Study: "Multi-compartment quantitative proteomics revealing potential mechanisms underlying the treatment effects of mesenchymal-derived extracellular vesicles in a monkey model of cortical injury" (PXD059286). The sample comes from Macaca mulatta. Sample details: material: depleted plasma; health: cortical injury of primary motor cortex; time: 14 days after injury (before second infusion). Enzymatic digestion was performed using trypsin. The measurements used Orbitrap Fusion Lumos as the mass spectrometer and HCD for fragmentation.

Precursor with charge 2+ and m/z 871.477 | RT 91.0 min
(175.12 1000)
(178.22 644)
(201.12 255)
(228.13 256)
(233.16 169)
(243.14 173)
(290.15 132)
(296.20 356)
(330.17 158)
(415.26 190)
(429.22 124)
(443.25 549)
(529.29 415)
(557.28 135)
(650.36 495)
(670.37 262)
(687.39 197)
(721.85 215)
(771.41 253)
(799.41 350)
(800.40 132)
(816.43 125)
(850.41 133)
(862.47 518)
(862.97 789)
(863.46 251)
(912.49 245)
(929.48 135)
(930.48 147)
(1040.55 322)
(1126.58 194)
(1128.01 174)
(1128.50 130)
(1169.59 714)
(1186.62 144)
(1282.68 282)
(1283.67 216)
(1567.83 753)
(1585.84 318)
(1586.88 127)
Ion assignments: 175.12 [y1 +R], 290.15 [y2 +D], 687.39 [y5 +LQR], 816.43 [y6 +E], 529.29 [y8^2+ +QL], 1186.62 [y9 +E], 650.36 [y10^2+ +I], 771.41 [y12^2+ +LE], 201.12 [b2 +LS], 443.25 [b4 +LE], 1567.83 [b13], 429.22 [y3-17], 557.28 [y4-17], 670.37 [y5-17], 799.41 [y6-17], 912.49 [y7-17], 1040.55 [y8-17], 1169.59 [y9-17], 1282.68 [y10-17], 296.20 [b3-18], 415.26 [a4], 862.47 [p-18^2+], 862.97 [p-17^2+], 243.14 [internal LE], 330.17 [internal SLE]
Best match: LSLEIEQLELQRDR (0.99)
Mods: none
Calculated monoisotopic mass: 1740.9370 Da
Intensity explained: 73%
Bonds covered: 8 of 13